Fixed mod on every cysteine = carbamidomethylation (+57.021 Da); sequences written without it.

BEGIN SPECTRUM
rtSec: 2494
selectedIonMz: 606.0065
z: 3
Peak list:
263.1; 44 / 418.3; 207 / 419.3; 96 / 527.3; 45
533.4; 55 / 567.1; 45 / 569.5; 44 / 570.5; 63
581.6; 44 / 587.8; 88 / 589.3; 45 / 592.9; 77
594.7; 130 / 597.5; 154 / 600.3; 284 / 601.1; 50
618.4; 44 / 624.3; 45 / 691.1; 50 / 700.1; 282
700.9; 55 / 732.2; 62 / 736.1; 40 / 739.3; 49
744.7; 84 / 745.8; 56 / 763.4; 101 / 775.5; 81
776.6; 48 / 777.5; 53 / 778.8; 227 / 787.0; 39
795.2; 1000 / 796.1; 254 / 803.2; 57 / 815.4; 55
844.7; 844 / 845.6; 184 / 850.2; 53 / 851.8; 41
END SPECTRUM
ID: KVTVRPGESVMVN[Deamidated]ISAK
Est. probability: 90%
PTMs: deamidation on N13
Formula: C78H138N22O25S
Share of listed intensity explained: 56%
Backbone bonds with an ion: 7 of 16
Species: Homo sapiens
Observed mass: 1814.998 Da
Ion assignments: y4 418.3 | y5 +N[Deamidated] 533.4 | y7 +MV 763.4 | y14 2+ 744.7 | y15 2+ +T 795.2 | y16 2+ +V 844.7 | b10 2+ 527.3 | b11 2+ +M 592.9 | b13 2+ +VN[Deamidated] 700.1 | precursor-H2O 3+ 600.3

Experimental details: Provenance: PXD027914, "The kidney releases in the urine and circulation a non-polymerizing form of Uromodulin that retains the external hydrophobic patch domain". The sample was sourced from Homo sapiens. Conditions of this sample: method: Orbitrap Fusion Lumos, trypsin digest, CID. The proteins were cleaved with trypsin. Fragmentation: CID. Fragment m/z values are accurate only to about 0.5.